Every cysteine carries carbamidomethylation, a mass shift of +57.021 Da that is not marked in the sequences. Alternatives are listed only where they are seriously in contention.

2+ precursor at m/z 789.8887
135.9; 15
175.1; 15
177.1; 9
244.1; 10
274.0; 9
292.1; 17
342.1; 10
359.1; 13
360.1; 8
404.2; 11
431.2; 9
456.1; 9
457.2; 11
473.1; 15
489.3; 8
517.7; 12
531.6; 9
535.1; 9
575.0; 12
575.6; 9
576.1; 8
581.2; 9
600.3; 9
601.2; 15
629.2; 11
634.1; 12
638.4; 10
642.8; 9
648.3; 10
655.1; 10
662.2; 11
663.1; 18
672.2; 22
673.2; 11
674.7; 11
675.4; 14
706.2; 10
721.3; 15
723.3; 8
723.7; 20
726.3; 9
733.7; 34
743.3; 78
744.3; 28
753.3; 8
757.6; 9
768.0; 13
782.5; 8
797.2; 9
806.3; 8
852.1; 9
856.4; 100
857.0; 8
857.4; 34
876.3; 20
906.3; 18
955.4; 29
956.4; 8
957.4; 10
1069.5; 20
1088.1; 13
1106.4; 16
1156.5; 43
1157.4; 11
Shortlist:
1) GFSMSNVIAAQNPSR (confidence 99%)
Modifications: none; Chemical formula: C66H107N21O22S; Monoisotopic mass: 1577.7620 Da; Explained intensity: 51%; Backbone bonds with an ion: 11 of 14; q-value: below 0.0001; Protein's organism: Trichodesmium erythraeum; Precursor neutral mass: 1577.763 Da; Residues the ladder does not order: G1-S3, P13-S14
Fragment annotation:
135.9; 15 = ?
175.1; 15 = y1
177.1; 9 = a2
244.1; 10 = y2-H2O
274.0; 9 = b3-H2O
292.1; 17 = b3
342.1; 10 = y3-NH3
359.1; 13 = y3
360.1; 8 = ?
404.2; 11 = ?
431.2; 9 = ?
456.1; 9 = y4-NH3
457.2; 11 = ?
473.1; 15 = y4
489.3; 8 = ?
517.7; 12 = ?
531.6; 9 = ?
535.1; 9 = ?
575.0; 12 = ?
575.6; 9 = ?
576.1; 8 = ?
581.2; 9 = ?
600.3; 9 = ?
601.2; 15 = y5
629.2; 11 = ?
634.1; 12 = ?
638.4; 10 = ?
642.8; 9 = ?
648.3; 10 = ?
655.1; 10 = ?
662.2; 11 = ?
663.1; 18 = ?
672.2; 22 = y6
673.2; 11 = y6 isotope
674.7; 11 = ?
675.4; 14 = ?
706.2; 10 = b7-NH3
721.3; 15 = ?
723.3; 8 = b7
723.7; 20 = ?
726.3; 9 = y7-NH3
733.7; 34 = ?
743.3; 78 = y7
744.3; 28 = y7 isotope
753.3; 8 = ?
757.6; 9 = ?
768.0; 13 = ?
782.5; 8 = ?
797.2; 9 = ?
806.3; 8 = ?
852.1; 9 = ?
856.4; 100 = y8
857.0; 8 = ?
857.4; 34 = ?
876.3; 20 = ?
906.3; 18 = ?
955.4; 29 = y9
956.4; 8 = y9 isotope
957.4; 10 = ?
1069.5; 20 = y10
1088.1; 13 = ?
1106.4; 16 = b11
1156.5; 43 = y11
1157.4; 11 = y11 isotope

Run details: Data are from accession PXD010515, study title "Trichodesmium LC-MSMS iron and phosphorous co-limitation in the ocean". Organism(s): Trichodesmium erythraeum IMS101. Conditions of this sample: strain: IMS101. Protease for the digest: trypsin. The mass spectrometer was Orbitrap Fusion. Fragment m/z values are accurate only to about 0.5.